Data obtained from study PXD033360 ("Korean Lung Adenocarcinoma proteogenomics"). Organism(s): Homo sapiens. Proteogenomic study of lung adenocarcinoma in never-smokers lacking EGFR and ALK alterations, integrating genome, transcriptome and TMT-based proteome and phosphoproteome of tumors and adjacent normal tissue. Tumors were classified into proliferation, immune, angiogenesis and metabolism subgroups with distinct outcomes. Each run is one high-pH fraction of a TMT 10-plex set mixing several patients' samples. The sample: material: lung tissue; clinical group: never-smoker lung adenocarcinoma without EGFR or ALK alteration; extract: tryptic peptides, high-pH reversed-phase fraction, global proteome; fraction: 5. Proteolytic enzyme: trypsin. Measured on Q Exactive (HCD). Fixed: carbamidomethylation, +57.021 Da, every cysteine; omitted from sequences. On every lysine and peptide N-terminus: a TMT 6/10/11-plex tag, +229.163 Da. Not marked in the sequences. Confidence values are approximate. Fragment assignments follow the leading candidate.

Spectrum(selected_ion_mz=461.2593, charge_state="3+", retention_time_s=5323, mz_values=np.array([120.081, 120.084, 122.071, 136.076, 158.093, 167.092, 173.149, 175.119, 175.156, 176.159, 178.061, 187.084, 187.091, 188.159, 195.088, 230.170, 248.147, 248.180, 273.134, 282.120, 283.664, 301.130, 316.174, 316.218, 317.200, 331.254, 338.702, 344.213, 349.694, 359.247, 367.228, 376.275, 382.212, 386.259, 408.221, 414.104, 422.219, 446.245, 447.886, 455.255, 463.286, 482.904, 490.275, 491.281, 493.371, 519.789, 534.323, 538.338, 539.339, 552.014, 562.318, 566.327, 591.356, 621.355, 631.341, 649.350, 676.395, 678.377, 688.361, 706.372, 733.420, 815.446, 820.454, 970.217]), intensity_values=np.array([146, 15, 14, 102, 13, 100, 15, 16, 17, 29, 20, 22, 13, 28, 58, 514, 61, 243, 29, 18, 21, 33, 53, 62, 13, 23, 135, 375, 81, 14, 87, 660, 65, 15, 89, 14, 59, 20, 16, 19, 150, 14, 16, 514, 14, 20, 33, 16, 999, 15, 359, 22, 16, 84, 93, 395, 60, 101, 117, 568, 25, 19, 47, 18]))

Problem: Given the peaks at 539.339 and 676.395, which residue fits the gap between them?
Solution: The two peaks differ by 137.056; this matches histidine (H), residue mass 137.059.

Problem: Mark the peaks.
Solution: {"F immonium": 120.081, "Y immonium": 136.076, "int(GH-CO)": 167.092, "int(GH)": 195.088, "tag ion": 230.170, "int(HY-CO)": 273.134, "int(SGH)": 282.120, "int(HY)": 301.130, "a1": 316.218, "y3^2": 338.702, "b1": 344.213, "y1-NH3": 359.247, "y1": 376.275, "b6^2": 422.219, "y6^2": 446.245, "prec-H2O^3": 455.255, "a2": 463.286, "b2": 491.281, "a3": 534.323, "y2": 539.339, "b3": 562.318, "a4": 621.355, "b4-H2O": 631.341, "b4": 649.350, "y3": 676.395, "a5": 678.377, "b5-H2O": 688.361, "b5": 706.372, "y4": 733.420, "y5": 820.454}

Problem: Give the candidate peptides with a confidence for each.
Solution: NFASGHYK [0.99]